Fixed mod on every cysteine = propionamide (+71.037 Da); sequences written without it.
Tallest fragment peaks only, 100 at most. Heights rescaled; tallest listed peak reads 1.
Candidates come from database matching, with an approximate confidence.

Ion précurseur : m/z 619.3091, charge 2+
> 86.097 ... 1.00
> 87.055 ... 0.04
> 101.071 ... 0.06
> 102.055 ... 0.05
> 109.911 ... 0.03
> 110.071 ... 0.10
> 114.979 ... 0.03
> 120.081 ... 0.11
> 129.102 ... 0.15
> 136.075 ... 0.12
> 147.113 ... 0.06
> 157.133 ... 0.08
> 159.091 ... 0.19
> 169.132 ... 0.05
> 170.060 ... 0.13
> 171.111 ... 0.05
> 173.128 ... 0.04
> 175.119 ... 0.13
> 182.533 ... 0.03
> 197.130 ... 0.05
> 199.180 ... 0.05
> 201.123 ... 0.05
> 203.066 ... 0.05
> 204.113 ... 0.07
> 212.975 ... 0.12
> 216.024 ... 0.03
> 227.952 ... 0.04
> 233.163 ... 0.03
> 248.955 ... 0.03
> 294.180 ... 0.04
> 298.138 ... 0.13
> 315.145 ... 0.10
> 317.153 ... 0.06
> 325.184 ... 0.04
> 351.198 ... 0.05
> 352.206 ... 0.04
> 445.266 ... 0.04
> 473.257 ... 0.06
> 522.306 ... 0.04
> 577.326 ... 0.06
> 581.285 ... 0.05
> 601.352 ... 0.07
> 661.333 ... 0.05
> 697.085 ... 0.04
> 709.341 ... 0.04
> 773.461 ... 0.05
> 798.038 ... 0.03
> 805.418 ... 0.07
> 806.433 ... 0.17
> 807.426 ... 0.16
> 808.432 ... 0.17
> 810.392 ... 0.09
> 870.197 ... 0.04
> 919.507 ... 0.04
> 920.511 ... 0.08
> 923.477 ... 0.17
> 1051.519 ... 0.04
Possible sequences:
- WQLTQMFQR (prob. 0.99)
PTMs: none | Molecular formula: C56H84N16O14S | Monoisotopic mass: 1236.6074 Da | Precursor mass error: -3.0 ppm | Backbone bonds with an ion: 5 of 8 | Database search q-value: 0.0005 | Taxon: Bos taurus | Neutral mass: 1236.604 Da | Order not fixed by the main ion series: W1-Q2, M6-Q8
Peak labels:
- 175.119: y(1)
- 581.285: y(4)
- 709.341: y(5)
- 810.392: y(6)
- 923.477: y(7)
- 315.145: b(2)
- 86.097: L/I immonium
- 101.071: Q immonium
- 120.081: F immonium
- 159.091: W immonium

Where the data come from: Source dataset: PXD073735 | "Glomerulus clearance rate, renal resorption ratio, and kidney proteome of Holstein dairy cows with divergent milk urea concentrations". The sample was taken from Bos taurus. The sample: strain: German Holstein; material: kidney cortex and medulla; medium: total mixed ration, 15% crude protein. The digestion used trypsin. For these measurements the instrument was Q Exactive HF.